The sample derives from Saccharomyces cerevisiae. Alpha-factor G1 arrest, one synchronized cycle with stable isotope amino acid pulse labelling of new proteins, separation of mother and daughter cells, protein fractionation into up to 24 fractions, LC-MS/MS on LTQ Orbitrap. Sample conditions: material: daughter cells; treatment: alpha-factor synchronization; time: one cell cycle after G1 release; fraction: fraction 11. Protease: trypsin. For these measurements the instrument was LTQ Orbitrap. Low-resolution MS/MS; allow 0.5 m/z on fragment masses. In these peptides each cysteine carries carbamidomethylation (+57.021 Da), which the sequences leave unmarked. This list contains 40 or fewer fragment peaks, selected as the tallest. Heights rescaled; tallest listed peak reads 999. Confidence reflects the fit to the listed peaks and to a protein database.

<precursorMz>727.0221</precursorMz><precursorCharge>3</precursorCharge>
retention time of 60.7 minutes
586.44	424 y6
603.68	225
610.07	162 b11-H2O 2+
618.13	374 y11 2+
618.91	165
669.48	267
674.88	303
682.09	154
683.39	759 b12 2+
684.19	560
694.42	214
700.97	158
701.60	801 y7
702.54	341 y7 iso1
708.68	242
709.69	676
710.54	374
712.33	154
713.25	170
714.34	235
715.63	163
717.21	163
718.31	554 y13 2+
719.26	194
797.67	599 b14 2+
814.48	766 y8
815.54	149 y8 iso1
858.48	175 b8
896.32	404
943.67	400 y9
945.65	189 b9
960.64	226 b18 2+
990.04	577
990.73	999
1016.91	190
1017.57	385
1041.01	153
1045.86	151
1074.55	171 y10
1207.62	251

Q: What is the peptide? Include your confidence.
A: KVTGMNNLSCMEIDPSAALK (prob. 99%)

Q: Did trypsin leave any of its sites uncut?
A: 1 skipped, after K1.

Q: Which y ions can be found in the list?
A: y6, y7, y8, y9, y10, y11 and y13.